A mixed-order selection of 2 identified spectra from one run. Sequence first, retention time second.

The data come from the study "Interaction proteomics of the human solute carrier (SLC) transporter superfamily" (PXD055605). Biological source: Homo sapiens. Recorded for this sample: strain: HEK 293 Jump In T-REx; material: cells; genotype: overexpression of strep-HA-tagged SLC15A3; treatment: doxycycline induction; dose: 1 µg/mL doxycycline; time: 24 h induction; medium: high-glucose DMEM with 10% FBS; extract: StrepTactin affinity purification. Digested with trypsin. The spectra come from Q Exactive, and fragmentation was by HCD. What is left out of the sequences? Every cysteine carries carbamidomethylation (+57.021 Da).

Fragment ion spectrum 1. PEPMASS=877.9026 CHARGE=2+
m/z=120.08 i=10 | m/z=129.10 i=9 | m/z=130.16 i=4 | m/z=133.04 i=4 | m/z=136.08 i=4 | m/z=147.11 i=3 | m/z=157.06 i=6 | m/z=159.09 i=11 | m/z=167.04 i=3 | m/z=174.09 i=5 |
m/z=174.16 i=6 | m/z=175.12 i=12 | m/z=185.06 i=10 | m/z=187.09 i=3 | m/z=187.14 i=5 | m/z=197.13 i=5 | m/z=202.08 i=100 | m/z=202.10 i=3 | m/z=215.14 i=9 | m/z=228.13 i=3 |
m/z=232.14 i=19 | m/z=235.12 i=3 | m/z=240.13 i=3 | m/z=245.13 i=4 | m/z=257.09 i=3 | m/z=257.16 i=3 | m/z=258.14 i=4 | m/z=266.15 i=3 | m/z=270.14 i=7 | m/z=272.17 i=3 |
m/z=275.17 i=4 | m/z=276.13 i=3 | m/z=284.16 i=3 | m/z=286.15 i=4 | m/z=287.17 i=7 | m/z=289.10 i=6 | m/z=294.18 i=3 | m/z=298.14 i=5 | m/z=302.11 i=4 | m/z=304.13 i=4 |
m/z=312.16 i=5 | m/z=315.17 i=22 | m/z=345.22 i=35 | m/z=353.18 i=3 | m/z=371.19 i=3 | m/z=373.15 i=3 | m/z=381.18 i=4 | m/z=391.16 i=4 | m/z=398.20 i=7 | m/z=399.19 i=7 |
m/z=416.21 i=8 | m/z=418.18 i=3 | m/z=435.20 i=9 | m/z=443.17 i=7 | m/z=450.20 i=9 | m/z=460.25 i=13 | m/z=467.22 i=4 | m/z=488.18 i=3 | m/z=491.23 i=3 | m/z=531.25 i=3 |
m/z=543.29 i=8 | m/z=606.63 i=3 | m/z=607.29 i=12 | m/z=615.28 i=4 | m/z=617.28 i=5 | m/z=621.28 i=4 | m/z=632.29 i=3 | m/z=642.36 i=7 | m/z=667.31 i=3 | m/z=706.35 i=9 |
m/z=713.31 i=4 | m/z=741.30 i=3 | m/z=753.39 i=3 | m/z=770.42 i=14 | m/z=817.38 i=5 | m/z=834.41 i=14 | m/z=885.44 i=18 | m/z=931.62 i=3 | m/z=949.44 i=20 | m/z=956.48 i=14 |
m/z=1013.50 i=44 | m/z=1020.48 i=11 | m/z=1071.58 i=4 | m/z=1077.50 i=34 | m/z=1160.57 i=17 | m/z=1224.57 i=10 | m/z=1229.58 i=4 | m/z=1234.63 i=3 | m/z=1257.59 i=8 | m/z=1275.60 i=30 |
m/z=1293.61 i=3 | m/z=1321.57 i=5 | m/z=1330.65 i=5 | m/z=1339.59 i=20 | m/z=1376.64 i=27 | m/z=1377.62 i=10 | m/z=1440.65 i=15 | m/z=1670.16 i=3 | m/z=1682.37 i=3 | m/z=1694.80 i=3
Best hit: SNLTS[Formyl]FGADQVM[Oxidation]DLGR, probability 90%
Peaks accounted for:
  202.08 b2
  1013.50 y10-CH4SO
  345.22 y3
  1077.50 y10
  1275.60 y12-CH4SO
  1376.64 y13-CH4SO
  315.17 b3
  949.44 y8
  1339.59 y12
  232.14 y2
  885.44 y8-CH4SO
  1160.57 y11-CH4SO
  1440.65 y13
  956.48 y9-CH4SO
  770.42 y7-CH4SO
  834.41 y7
  460.25 y4
  175.12 y1
  607.29 y5
  1020.48 y9
  120.08 imm(F)
  185.06 b2-NH3
  1224.57 y11
  215.14 int LT
  706.35 y6
  416.21 b4
  543.29 y5-CH4SO
  642.36 y6-CH4SO
  399.19 b4-NH3
  398.20 b4-H2O
  287.17 a3
  1321.57 y12-H2O
  187.14 int LT-CO
  817.38 y7-NH3
  298.14 b3-NH3
  174.09 a2
  197.13 int LT-H2O
  391.16 int S[Formyl]FGA
  228.13 int NL
  276.13 int FGA
Retention time: 89.1 min

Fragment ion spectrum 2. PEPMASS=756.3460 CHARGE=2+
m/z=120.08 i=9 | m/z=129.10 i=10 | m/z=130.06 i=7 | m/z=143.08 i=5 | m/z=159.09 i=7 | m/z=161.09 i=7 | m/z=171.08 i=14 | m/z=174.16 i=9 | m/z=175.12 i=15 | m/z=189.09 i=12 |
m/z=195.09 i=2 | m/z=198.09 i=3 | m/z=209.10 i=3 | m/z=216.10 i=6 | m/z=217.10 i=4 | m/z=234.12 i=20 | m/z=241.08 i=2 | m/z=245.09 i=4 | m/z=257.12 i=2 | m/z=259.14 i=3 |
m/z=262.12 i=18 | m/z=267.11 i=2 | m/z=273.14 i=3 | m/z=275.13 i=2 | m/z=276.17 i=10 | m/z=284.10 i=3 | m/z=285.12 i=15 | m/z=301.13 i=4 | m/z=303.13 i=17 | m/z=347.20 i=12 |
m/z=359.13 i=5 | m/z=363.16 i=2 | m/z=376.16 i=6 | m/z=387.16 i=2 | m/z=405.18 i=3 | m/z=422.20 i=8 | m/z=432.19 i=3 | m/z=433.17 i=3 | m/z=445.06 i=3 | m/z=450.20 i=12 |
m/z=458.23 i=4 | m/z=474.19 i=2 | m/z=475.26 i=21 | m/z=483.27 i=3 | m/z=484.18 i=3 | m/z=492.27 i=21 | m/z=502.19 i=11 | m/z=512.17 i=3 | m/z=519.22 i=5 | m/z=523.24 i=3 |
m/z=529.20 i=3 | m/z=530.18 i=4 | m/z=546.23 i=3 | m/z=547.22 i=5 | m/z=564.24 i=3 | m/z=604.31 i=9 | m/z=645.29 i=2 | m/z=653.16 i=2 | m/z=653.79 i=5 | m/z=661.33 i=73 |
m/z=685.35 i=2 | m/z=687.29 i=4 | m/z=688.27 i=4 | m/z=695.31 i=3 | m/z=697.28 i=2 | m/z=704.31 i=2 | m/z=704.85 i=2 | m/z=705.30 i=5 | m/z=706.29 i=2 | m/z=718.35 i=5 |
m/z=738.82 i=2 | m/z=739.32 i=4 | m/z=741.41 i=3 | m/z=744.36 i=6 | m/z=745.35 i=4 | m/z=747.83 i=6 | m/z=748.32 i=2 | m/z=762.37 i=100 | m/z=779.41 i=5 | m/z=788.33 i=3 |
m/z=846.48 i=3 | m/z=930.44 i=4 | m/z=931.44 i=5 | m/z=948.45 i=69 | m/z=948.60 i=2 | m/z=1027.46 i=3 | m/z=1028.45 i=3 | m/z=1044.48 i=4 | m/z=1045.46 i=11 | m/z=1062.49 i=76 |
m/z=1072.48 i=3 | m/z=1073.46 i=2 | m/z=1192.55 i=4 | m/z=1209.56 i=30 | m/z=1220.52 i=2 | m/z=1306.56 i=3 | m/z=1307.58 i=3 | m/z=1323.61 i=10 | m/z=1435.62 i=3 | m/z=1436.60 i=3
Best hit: STNFNWTGEQATR, probability 99%
Peaks accounted for:
  762.37 y7
  1062.49 y9
  661.33 y6
  948.45 y8
  1209.56 y10
  475.26 y4
  234.12 int NF-CO
  262.12 int NF
  303.13 b3
  285.12 b3-H2O
  175.12 y1
  171.08 b2-H2O
  189.09 b2
  347.20 y3
  450.20 b4
  1045.46 y9-NH3
  1323.61 y11
  276.17 y2
  604.31 y5
  120.08 imm(F)
  422.20 a4
  161.09 a2
  159.09 imm(W)
  376.16 int NFN
  216.10 int TN
  747.83 p-NH3++
  744.36 y7-H2O
  547.22 b5-NH3
  653.79 y11-NH3++
  745.35 y7-NH3
  301.13 int NW
  458.23 y4-NH3
  1044.48 y9-H2O
  930.44 y8-H2O
  1192.55 y10-NH3
  198.09 int TN-H2O
  432.19 b4-H2O
  273.14 int NW-CO
  546.23 b5-H2O
  564.24 b5
  523.24 y9-NH3++
  433.17 b4-NH3
  259.14 y2-NH3
  704.31 y12-NH3++
  363.16 int TNF
  275.13 a3
Retention time: 67.4 min